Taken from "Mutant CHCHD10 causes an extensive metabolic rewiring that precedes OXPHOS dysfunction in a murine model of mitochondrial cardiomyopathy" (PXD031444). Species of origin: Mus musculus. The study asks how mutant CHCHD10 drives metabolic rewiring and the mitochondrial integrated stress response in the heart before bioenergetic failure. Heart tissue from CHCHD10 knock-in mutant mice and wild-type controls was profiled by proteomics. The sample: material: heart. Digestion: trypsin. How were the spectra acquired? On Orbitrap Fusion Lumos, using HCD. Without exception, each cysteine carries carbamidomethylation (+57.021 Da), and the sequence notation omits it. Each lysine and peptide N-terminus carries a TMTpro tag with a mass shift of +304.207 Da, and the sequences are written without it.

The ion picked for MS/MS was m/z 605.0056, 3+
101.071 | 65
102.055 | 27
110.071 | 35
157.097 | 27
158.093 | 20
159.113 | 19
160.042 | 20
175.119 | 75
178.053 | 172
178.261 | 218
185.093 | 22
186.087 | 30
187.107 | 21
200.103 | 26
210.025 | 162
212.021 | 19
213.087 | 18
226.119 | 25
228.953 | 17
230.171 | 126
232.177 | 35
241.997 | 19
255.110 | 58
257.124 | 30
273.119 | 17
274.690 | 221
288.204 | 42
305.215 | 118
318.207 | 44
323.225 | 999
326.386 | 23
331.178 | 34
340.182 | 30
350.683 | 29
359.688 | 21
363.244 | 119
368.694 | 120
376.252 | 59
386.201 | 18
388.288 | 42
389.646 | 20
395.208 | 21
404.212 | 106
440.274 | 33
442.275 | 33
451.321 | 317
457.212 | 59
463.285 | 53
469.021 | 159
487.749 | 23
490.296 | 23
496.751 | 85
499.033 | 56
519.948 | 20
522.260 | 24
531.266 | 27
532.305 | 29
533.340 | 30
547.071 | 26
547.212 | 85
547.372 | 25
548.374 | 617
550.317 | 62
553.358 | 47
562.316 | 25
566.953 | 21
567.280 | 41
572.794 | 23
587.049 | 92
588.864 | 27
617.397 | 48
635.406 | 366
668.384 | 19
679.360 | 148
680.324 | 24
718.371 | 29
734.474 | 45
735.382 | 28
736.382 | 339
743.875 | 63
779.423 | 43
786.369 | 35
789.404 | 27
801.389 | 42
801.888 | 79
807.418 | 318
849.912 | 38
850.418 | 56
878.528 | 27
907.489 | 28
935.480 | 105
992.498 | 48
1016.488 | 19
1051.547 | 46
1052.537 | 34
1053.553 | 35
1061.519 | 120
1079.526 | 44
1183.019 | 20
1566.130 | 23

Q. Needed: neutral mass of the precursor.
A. From (m/z − 1.00728) × 3 we get 1811.995 Da.

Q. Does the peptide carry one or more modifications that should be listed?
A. Nope.

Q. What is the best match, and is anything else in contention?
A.
1) ASSEGAQGSVSPK [very strong]

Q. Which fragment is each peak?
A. 101.071 -> imm. Q, 102.055 -> imm. E, 255.110 -> int. QGS-H2O, 257.124 -> int. GAQ, 273.119 -> int. QGS, 274.690 -> y2(2+), 305.215 -> intact tag, 318.207 -> y3(2+), 376.252 -> b1, 451.321 -> y1, 463.285 -> b2, 532.305 -> b3-H2O, 548.374 -> y2, 550.317 -> b3, 617.397 -> y3-H2O, 635.406 -> y3, 679.360 -> b4, 718.371 -> b5-H2O, 734.474 -> y4, 736.382 -> b5, 779.423 -> a6, 789.404 -> b6-H2O, 807.418 -> b6, 878.528 -> y6, 935.480 -> b7, 992.498 -> b8, 1061.519 -> b9-H2O, 1079.526 -> b9

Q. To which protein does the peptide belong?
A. LIM domain-binding protein 3 (Ldb3, Q9JKS4), residues 169 to 181.

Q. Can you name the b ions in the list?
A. b1, b2, b3, b4, b5, b6, b7, b8 and b9.